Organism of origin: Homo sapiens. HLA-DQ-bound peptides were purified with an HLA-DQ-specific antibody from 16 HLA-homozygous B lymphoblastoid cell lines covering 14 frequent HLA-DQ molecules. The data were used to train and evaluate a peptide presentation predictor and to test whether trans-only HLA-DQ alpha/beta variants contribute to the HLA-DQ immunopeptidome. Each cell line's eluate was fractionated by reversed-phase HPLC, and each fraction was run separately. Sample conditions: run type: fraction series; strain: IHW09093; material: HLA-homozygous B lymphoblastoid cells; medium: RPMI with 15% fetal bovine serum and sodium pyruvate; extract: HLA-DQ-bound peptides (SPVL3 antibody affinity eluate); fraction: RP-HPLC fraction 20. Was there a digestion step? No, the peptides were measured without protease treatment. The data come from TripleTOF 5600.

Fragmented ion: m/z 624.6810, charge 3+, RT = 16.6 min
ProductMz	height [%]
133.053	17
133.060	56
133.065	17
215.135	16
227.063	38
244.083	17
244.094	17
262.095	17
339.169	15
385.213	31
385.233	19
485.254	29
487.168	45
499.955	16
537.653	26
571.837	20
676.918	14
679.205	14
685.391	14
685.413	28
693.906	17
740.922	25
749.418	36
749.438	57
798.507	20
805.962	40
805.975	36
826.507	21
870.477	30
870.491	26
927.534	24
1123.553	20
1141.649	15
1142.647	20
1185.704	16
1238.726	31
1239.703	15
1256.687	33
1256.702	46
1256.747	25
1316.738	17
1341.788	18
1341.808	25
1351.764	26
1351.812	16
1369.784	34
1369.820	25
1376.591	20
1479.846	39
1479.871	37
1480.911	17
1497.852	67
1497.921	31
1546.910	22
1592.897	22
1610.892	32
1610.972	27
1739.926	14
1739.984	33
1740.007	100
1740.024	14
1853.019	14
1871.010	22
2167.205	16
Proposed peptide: RLDKLTVTSQNLQLEN
Posterior probability: 99%
Mods: none
Molecular formula: C79H138N24O28
Theoretical neutral mass: 1871.0112 Da
Precursor mass error: +5.3 ppm
Source protein: HLA class II histocompatibility antigen gamma chain (CD74, P04233)
Residues: 77-92
Species: Homo sapiens
Residues the ladder does not order: R1-D3, K4-V7, S9-Q10
Assignments:
  133.06 y1
  215.14 internal-LT
  244.09 y2-H2O
  262.10 y2
  385.21 b3
  485.25 y4-H2O
  571.84 b10²⁺
  685.39 b12²⁺
  740.92 b13-NH3²⁺
  749.42 b13²⁺
  798.51 a7
  805.96 b14²⁺
  826.51 b7
  870.49 b15²⁺
  927.53 b8
  1142.65 b10
  1238.73 b11-H2O
  1239.70 b11-NH3
  1256.70 b11
  1341.79 a12
  1351.76 b12-H2O
  1369.78 b12
  1479.85 b13-H2O
  1497.85 b13
  1592.90 b14-H2O
  1610.89 b14
  1739.98 b15